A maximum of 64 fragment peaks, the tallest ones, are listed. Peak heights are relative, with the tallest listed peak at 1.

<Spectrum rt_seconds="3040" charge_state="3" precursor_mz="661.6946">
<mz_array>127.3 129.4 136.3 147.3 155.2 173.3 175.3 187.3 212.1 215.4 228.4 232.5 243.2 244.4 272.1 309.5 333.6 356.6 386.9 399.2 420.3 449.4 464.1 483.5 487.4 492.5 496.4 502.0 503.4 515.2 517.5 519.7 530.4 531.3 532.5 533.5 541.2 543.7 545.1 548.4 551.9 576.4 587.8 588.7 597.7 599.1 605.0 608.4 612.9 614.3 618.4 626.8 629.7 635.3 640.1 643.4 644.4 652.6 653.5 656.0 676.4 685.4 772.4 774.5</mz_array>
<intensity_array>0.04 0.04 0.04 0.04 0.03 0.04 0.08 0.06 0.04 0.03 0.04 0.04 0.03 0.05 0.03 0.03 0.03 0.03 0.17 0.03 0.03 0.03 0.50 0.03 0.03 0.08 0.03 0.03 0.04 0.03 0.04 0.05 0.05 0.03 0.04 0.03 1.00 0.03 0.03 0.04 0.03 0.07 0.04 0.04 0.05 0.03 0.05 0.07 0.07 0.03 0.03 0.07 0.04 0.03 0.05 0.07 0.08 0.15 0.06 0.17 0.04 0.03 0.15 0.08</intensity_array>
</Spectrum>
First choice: KVQFSALEPGPGPSAQTIR
Probability correct: 99%
PTMs: none
Elemental formula: C88H143N25O27
Theoretical neutral mass: 1982.0585 Da
Mass error: +1.7 ppm
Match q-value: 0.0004
Source protein: Arrestin-C (Arr3, Q9EQP6)
Protein positions: 167-185
Peak assignments:
517.5 → y4
772.4 → y7
386.9 → y7^2
464.1 → y9^2
492.5 → y10^2
541.2 → y11^2
503.4 → b4
774.5 → b7
644.4 → b6-17
656.0 → p-18^3

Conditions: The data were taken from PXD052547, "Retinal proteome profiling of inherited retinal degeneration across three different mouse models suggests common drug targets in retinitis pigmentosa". Sample organism: Mus musculus. Recorded for this sample: material: retina; genotype: RhoP23H/WT heterozygous; health: retinitis pigmentosa model (autosomal dominant). The digesting enzyme was trypsin. MS2 spectra: HCD, acquired on Orbitrap Fusion Lumos. MS2 resolution: low (0.5 m/z tolerance).